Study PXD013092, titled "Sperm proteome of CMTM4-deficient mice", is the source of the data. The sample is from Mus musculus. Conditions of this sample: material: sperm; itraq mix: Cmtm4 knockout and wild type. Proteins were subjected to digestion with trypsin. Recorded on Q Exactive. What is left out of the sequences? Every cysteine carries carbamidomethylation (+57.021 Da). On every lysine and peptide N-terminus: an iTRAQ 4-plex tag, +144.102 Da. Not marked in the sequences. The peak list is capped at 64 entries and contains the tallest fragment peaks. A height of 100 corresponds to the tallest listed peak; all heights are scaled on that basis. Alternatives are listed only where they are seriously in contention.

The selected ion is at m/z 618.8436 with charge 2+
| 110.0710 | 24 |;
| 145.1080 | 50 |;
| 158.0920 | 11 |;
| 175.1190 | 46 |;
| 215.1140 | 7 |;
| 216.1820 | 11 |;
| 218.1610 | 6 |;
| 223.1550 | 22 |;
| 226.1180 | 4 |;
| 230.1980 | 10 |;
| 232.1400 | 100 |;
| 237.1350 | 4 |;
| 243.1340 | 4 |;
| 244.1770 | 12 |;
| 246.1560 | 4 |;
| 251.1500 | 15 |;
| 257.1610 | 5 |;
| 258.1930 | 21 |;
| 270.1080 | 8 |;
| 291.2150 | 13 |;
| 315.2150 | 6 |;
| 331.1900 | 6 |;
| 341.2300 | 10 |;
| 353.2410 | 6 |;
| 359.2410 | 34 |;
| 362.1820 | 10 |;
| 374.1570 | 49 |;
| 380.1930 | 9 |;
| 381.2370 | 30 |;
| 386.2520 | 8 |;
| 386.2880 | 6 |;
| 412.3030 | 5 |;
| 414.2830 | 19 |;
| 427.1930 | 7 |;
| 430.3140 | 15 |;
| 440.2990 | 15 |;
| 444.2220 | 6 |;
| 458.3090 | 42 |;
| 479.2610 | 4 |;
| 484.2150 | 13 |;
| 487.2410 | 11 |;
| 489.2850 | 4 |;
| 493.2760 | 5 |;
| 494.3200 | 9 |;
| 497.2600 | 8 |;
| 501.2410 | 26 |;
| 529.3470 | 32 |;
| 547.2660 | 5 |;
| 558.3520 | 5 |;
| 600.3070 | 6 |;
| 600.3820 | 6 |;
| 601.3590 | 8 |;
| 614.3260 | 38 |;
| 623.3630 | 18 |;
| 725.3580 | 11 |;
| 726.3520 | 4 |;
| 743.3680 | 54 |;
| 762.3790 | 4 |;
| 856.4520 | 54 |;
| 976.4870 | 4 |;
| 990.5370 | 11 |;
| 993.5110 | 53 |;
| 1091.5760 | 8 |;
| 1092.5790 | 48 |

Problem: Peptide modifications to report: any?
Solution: No, none.

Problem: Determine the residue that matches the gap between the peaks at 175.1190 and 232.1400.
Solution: Gap of 57.0210 observed, consistent with residue mass 57.0215 for glycine (G).

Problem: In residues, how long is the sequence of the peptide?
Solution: Number of residues: 10.

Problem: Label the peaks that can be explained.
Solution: 175.1190: y1, 232.1400: y2, 444.2220: y4, 501.2410: y5, 614.3260: y6, 743.3680: y7, 856.4520: y8, 993.5110: y9, 497.2600: y9^2, 244.1770: b1, 381.2370: b2, 494.3200: b3, 623.3630: b4, 158.0920: y1-NH3, 215.1140: y2-NH3, 427.1930: y4-NH3, 484.2150: y5-NH3, 725.3580: y7-H2O, 976.4870: y9-NH3, 216.1820: a1, 353.2410: a2, 223.1550: int. HI-CO, 243.1340: int. IE, 251.1500: int. HI, 270.1080: int. GPD, 362.1820: int. HIE-H2O, 380.1930: int. HIE, 493.2760: int. HIEI, 110.0710: imm(H), 145.1080: tag ion

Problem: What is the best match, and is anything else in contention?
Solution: VHIEIGPDGR
Estimated probability: 99%
Other candidates: n/a

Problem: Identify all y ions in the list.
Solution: y1, y2, y4, y5, y6, y7, y8 and y9.

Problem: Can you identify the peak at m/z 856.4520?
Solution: The peak at m/z 856.4520 is y8: the last 8 residues (IEIGPDGR), charge 1+.